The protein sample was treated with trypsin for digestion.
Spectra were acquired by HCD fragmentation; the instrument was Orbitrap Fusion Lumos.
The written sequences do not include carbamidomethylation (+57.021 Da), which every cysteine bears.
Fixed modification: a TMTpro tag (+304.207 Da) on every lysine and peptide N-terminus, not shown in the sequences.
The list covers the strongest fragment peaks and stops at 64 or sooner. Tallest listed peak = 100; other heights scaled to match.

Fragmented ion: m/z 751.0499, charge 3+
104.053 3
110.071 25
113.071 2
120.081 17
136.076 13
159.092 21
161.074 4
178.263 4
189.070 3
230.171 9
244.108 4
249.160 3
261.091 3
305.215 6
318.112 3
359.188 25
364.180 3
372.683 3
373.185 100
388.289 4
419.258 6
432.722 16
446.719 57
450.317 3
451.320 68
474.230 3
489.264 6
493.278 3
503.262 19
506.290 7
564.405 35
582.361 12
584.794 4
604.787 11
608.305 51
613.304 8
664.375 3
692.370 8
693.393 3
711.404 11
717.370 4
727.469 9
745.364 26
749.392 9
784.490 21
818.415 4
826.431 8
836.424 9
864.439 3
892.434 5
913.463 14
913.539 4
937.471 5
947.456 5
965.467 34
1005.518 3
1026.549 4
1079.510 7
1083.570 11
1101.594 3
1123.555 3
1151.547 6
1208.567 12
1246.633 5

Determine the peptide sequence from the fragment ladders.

Precursor m/z = 751.0499, charge = 3+, neutral mass = 2250.128 Da.

y-ion ladder, read starting at the C-terminus, from H2O plus a proton (19.018):
y1 451.320: +432.302 = K(+304.21)
y2 582.361: +131.041 = M
y3 711.404: +129.043 = E
y4 826.431: +115.027 = D
y5 913.463: +87.032 = S
y6 1026.549: +113.086 = L/I
y7 1083.570: +57.021 = G
y8 1246.633: +163.063 = Y
Gap from the last y ion to MH+: 1004.50 = residues not identified by this step

b ions: N-terminus first, starting mass one proton (1.007):
b2 493.278: +492.271 = a gap (could be G + M, or S + T, after taking off the terminal +304.21, in either order)
b3 608.305: +115.027 = D
b4 745.364: +137.059 = H
b5 892.434: +147.070 = F
b6 1005.518: +113.084 = L/I

That gives [gap 492.271]DHFLYGLSDEMK; these steps do not settle the rest. L stands for leucine or isoleucine, which have the same mass.

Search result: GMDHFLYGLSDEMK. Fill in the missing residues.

[TMTpro]-GM weighs 492.269, for the gap of 492.271.
Whole peptide: calculated 2250.131 Da, measured 2250.128.

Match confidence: 99%
Annotation:
* 104.053 = imm M
* 110.071 = imm H
* 120.081 = imm F
* 136.076 = imm Y
* 261.091 = internal-EM
* 305.215 = whole tag
* 364.180 = b4-H2O^2+
* 373.185 = b4^2+
* 446.719 = b5^2+
* 451.320 = y1
* 493.278 = b2
* 503.262 = b6^2+
* 582.361 = y2
* 584.794 = b7^2+
* 608.305 = b3
* 613.304 = b8^2+
* 693.393 = y3-H2O
* 711.404 = y3
* 717.370 = a4
* 745.364 = b4
* 826.431 = y4
* 864.439 = a5
* 892.434 = b5
* 913.463 = y5
* 1005.518 = b6
* 1026.549 = y6
* 1083.570 = y7
* 1246.633 = y8